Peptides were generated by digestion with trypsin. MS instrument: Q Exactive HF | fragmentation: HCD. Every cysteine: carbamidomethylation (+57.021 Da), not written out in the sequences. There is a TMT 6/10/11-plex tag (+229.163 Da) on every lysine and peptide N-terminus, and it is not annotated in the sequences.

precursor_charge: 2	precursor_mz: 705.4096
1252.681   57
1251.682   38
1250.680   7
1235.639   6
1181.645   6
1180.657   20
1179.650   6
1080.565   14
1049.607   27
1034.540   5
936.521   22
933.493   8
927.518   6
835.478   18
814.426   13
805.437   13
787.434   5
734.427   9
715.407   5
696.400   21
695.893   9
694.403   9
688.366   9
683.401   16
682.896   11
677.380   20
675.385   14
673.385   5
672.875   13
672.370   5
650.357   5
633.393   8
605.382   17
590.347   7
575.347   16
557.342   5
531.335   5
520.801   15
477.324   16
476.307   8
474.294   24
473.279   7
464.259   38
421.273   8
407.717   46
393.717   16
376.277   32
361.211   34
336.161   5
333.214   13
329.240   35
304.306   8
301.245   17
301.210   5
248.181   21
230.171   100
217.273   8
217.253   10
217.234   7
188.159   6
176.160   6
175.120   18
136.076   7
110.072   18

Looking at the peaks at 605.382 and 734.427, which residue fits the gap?
gap=129.045; residue=glutamate (E); residue mass=129.043

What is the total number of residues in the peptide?
The peptide has 8 residues.

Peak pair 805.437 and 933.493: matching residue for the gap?
Observed difference: 128.056. Matching residue: glutamine (Q). Residue mass: 128.059.

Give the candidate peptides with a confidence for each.
MLTTEQTK
Probability correct: 0.99
Runners-up: nothing close

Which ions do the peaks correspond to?
376.277 y1 | 477.324 y2 | 605.382 y3 | 734.427 y4 | 835.478 y5 | 936.521 y6 | 1049.607 y7 | 361.211 b1 | 474.294 b2 | 575.347 b3 | 805.437 b5 | 933.493 b6 | 1034.540 b7 | 333.214 a1 | 696.400 prec-H2O++ | 230.171 cleaved tag

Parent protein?
Dystonin (Dst, A0A8I5ZQD4), residues 667 to 674.

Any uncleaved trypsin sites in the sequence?
Zero.